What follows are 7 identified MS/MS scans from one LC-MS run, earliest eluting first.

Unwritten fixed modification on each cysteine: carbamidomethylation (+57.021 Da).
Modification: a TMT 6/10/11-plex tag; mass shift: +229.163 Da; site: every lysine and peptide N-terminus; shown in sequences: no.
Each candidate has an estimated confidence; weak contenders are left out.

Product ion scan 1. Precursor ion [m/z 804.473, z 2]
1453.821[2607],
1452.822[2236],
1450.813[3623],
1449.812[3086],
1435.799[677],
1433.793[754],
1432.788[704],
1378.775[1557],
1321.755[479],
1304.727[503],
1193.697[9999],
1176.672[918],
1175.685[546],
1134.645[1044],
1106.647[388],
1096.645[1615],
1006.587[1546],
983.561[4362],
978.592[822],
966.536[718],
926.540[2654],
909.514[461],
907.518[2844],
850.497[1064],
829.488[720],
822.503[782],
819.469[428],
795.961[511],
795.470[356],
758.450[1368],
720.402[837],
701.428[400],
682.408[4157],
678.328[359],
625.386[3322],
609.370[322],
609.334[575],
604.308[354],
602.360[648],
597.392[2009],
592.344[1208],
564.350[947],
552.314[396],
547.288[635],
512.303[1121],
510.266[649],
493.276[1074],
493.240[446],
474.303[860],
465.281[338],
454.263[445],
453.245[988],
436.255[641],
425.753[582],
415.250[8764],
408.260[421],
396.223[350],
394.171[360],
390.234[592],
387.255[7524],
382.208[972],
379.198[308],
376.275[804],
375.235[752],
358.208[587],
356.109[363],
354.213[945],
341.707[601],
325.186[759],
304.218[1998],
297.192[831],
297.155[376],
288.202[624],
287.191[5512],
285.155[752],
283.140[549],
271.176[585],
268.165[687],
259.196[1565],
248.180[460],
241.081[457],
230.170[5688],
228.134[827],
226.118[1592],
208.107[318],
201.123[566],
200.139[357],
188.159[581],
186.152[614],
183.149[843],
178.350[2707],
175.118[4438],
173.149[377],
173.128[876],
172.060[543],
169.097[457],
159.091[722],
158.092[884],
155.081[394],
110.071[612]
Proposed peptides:
1) GQPLGPAGVQVSLR (0.99)
Matched peaks: 155.081: int(GP), 158.092: y1-NH3+, 169.097: int(PA), 173.128: int(SL-CO), 175.118: y1+, 200.139: int(VQ-CO), 201.123: int(SL), 226.118: int(QP), 228.134: int(VQ), 230.170: cleaved tag, 259.196: a1+, 268.165: int(PLG), 271.176: y2-NH3+, 283.140: int(GPAG), 285.155: int(GVQ), 287.191: b1+, 288.202: y2+, 325.186: int(PAGV), 358.208: y3-NH3+, 375.235: y3+, 387.255: a2+, 396.223: int(QPLG), 415.250: b2+, 436.255: int(PLGPA), 453.245: int(PAGVQ), 474.303: y4+, 493.276: int(PLGPAG), 512.303: b3+, 552.314: int(PAGVQV), 597.392: a4+, 602.360: y5+, 625.386: b4+, 682.408: b5+, 701.428: y6+, 758.450: y7+, 795.470: prec-H2O++, 795.961: prec-NH3++, 822.503: a7+, 829.488: y8+, 850.497: b7+, 907.518: b8+, 909.514: y9-NH3+, 926.540: y9+, 966.536: y10-NH3+, 978.592: a9+, 983.561: y10+, 1006.587: b9+, 1096.645: y11+, 1106.647: a10+, 1134.645: b10+, 1175.685: y12-H2O+, 1176.672: y12-NH3+, 1193.697: y12+, 1304.727: y13-NH3+, 1321.755: y13+

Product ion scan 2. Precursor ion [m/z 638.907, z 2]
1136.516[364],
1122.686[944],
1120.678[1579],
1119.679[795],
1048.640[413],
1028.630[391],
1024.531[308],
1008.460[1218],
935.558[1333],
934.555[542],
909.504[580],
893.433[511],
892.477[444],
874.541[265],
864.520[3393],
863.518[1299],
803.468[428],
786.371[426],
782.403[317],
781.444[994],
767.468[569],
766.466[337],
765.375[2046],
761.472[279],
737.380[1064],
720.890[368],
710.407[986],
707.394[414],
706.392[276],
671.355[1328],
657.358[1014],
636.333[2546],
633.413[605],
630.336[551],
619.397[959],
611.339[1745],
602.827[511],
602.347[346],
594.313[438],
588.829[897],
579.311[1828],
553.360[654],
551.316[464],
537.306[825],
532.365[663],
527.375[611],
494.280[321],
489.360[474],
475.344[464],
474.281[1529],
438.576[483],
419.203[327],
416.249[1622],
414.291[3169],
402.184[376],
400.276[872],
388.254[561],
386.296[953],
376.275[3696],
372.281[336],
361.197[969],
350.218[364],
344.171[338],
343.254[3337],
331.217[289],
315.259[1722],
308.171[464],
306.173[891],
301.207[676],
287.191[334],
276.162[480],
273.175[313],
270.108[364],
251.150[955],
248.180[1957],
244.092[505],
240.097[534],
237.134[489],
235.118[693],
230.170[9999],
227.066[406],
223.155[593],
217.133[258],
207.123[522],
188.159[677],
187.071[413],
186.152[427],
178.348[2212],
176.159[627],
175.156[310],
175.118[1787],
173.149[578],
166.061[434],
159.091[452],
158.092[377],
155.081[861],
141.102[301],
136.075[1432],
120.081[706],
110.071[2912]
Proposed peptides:
1) LAPFSGVK (0.90)
Matched peaks: 120.081: imm. F, 230.170: cleaved tag, 315.259: a1+, 343.254: b1+, 376.275: y1+, 386.296: a2+, 414.291: b2+, 475.344: y2+, 532.365: y3+, 619.397: y4+, 766.466: y5+, 863.518: y6+, 934.555: y7+

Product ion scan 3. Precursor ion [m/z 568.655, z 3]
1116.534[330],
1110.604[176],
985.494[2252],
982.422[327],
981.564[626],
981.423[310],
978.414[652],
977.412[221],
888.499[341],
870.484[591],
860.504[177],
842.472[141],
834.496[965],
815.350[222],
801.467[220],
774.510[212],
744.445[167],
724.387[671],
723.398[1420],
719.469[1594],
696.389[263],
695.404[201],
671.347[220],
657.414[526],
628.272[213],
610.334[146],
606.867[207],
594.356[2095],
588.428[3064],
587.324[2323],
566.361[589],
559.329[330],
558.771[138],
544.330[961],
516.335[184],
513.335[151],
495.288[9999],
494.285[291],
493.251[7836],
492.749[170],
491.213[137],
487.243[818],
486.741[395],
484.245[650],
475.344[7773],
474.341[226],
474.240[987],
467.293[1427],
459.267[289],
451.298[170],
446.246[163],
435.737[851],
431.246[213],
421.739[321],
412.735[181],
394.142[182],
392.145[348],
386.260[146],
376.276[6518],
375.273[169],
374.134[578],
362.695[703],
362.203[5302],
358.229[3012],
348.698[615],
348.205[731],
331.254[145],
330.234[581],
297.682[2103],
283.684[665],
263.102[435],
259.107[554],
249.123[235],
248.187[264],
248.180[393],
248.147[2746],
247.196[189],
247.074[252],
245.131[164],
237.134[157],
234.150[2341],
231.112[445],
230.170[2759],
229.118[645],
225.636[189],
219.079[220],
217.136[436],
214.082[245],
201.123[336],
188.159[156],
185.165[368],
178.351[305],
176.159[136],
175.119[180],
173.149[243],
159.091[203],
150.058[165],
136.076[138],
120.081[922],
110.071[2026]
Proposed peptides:
1) QHVEFDMLVK (0.99)
Matched peaks: 110.071: imm. H, 120.081: imm. F, 201.123: int(VE-CO), 217.136: int(ML-CO), 219.079: int(DM-CO), 229.118: int(VE), 230.170: cleaved tag, 237.134: int(HV), 245.131: int(ML), 247.074: int(DM), 248.147: b2++, 263.102: int(FD), 297.682: b3++, 330.234: a1+, 358.229: b1+, 362.203: b4++, 374.134: int(EFD-H2O), 376.276: y1+, 392.145: int(EFD), 394.142: int(FDM), 435.737: b5++, 467.293: a2+, 475.344: y2+, 484.245: b6-H2O++, 491.213: int(VEFD), 493.251: b6++, 495.288: b2+, 558.771: b7++, 566.361: a3+, 588.428: y3+, 594.356: b3+, 695.404: a4+, 719.469: y4+, 723.398: b4+, 834.496: y5+, 981.564: y6+, 985.494: b6+, 1110.604: y7+, 1116.534: b7+

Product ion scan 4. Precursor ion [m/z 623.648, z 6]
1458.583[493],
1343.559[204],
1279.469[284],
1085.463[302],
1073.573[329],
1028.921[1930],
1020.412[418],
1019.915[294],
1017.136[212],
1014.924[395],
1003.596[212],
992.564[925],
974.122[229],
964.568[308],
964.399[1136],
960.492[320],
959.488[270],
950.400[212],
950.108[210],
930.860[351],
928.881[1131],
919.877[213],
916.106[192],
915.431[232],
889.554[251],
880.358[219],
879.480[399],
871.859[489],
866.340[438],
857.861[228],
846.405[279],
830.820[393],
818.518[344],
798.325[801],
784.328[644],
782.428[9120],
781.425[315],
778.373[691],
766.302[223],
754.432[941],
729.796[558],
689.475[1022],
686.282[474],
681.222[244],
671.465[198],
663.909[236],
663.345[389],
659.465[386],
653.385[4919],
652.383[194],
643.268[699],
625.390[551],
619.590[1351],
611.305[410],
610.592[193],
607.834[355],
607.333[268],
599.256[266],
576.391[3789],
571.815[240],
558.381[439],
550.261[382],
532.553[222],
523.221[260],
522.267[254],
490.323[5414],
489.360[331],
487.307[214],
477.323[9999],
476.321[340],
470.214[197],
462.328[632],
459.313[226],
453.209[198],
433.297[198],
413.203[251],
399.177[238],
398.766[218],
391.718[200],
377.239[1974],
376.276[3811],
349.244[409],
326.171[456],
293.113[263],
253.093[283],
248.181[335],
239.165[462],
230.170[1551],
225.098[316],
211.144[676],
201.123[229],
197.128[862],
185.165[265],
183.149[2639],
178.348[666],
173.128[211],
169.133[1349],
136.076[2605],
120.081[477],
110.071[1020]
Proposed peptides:
1) FLYEPLPVESHLDHCMHDHFNAEIVTK (0.99)
Matched peaks: 110.071: imm. H, 120.081: imm. F, 136.076: imm. Y, 169.133: int(PV-CO), 173.128: int(VT-CO), 183.149: int(PL-CO), 197.128: int(PV), 201.123: int(VT), 211.144: int(PL), 225.098: int(SH), 230.170: cleaved tag, 239.165: y2++, 253.093: int(DH), 293.113: int(YE), 326.171: int(PVE), 349.244: a1+, 376.276: y1+, 377.239: b1+, 399.177: int(HFN), 413.203: int(PVES), 453.209: int(VESH), 459.313: y2-H2O+, 462.328: a2+, 470.214: int(HFNA), 477.323: y2+, 490.323: b2+, 550.261: int(PVESH), 558.381: y3-H2O+, 576.391: y3+, 625.390: a3+, 653.385: b3+, 663.345: int(PVESHL), 671.465: y4-H2O+, 689.475: y4+, 754.432: a4+, 778.373: y17+++, 782.428: b4+, 818.518: y5+, 879.480: b5+, 889.554: y6+, 950.108: b21+++, 964.568: a6+, 992.564: b6+, 1003.596: y7+

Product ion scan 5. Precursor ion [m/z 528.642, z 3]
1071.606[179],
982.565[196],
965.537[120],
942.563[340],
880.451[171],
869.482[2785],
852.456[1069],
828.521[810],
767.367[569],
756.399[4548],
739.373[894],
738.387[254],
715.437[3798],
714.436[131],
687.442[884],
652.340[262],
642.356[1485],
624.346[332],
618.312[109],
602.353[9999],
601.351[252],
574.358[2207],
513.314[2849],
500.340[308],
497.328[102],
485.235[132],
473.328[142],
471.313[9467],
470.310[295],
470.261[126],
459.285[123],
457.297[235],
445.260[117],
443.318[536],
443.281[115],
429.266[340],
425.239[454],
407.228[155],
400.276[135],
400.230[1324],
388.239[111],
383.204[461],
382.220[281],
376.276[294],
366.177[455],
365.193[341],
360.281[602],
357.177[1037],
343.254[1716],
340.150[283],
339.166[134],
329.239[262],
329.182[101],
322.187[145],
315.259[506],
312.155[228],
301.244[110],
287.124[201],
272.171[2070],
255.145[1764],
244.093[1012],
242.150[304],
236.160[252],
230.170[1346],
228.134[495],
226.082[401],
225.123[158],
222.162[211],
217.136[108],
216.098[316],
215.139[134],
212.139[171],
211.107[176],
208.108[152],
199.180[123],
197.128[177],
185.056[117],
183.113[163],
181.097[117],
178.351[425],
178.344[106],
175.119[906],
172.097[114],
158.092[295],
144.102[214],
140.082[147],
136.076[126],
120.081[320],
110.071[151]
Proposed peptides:
1) LQMILNEIQPR (0.99)
Matched peaks: 158.092: y1-NH3+, 175.119: y1+, 216.098: int(NE-CO), 226.082: int(NE-H2O), 228.134: int(LN), 230.170: cleaved tag, 242.150: int(IQ), 244.093: int(NE), 255.145: y2-NH3+, 272.171: y2+, 315.259: a1+, 339.166: int(LNE-H2O), 343.254: b1+, 357.177: int(LNE), 382.220: y3-H2O+, 383.204: y3-NH3+, 400.230: y3+, 443.318: a2+, 470.261: int(ILNE), 471.313: b2+, 485.235: int(NEIQ), 513.314: y4+, 574.358: a3+, 602.353: b3+, 624.346: y5-H2O+, 642.356: y5+, 687.442: a4+, 715.437: b4+, 738.387: y6-H2O+, 739.373: y6-NH3+, 756.399: y6+, 828.521: b5+, 852.456: y7-NH3+, 869.482: y7+, 942.563: b6+, 965.537: y8-NH3+, 982.565: y8+, 1071.606: b7+

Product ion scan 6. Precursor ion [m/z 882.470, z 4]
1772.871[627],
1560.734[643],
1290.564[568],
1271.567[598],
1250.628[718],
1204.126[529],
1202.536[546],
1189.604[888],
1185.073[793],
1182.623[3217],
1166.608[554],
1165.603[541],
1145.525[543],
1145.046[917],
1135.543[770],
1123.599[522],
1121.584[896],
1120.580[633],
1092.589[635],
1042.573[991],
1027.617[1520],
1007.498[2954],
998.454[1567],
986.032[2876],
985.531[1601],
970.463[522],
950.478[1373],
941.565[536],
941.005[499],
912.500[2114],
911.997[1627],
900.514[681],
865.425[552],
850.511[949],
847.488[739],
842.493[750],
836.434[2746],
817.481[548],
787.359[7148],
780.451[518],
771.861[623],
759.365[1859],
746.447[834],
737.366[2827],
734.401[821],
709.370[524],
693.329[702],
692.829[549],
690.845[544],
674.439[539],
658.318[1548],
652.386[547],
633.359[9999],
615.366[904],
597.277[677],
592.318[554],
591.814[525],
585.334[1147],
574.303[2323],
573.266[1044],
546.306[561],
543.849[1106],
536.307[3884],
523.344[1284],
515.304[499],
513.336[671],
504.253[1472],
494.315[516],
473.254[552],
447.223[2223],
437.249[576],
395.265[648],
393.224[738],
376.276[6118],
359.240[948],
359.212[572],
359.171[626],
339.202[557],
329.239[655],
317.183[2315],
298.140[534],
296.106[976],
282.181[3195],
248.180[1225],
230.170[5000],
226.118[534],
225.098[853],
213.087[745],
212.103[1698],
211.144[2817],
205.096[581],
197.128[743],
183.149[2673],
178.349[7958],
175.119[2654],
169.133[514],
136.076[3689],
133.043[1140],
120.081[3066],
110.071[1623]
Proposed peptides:
1) GCPNEPNFGSLSALVYQHSVIPLALPCK (0.99)
Matched peaks: 110.071: imm. H, 120.081: imm. F, 133.043: imm. C(cam), 136.076: imm. Y, 230.170: cleaved tag, 282.181: int(PLA), 317.183: y3++, 359.171: int(PNF), 376.276: y1+, 395.265: int(IPLA), 437.249: int(HSVI), 447.223: b2+, 536.307: y2+, 633.359: y3+, 658.318: b4+, 746.447: y4+, 759.365: a5+, 787.359: b5+, 817.481: y5+, 970.463: a7+, 998.454: b7+, 1027.617: y7+, 1135.543: b19-H2O++, 1145.525: b8+, 1185.073: b20-H2O++, 1202.536: b9+, 1250.628: b21++, 1271.567: b10-H2O+, 1560.734: b13+, 1772.871: b15+

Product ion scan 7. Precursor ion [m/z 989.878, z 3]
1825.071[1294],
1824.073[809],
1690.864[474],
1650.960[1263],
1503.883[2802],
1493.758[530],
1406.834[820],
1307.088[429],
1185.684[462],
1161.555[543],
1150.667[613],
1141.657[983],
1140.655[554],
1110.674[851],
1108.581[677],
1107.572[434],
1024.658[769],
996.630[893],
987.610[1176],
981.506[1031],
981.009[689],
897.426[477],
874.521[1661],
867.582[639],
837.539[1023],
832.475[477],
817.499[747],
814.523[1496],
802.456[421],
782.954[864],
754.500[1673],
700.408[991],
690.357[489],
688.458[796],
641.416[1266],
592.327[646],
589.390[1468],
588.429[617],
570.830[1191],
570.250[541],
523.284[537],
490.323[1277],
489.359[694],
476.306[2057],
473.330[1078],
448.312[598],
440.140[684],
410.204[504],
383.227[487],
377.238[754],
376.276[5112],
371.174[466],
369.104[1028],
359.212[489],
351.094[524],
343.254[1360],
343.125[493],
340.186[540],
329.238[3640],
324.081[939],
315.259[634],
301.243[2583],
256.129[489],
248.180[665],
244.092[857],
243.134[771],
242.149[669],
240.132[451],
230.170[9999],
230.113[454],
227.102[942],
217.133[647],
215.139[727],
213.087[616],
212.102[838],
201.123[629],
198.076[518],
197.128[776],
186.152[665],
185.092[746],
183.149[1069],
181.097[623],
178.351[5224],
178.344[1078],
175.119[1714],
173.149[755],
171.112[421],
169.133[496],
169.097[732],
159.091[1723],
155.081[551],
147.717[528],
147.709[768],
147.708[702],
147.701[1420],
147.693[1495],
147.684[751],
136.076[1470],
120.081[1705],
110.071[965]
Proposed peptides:
1) FIVVEGLYM[Oxidation]NTGTICPLPELVK (0.98)
Matched peaks: 120.081: imm. F, 136.076: imm. Y, 230.170: cleaved tag, 376.276: y1+, 377.238: b1+, 490.323: b2+, 588.429: y3+, 589.390: b3+, 688.458: b4+, 814.523: y5+, 817.499: b5+, 874.521: b6+, 987.610: b7+, 1024.658: y7+, 1150.667: b8+

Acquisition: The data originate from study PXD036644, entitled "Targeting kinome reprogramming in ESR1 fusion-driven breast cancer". Species in the dataset: Homo sapiens and Mus musculus. Peptides were produced with trypsin as the protease. Note that the data were acquired on LTQ Orbitrap with HCD fragmentation.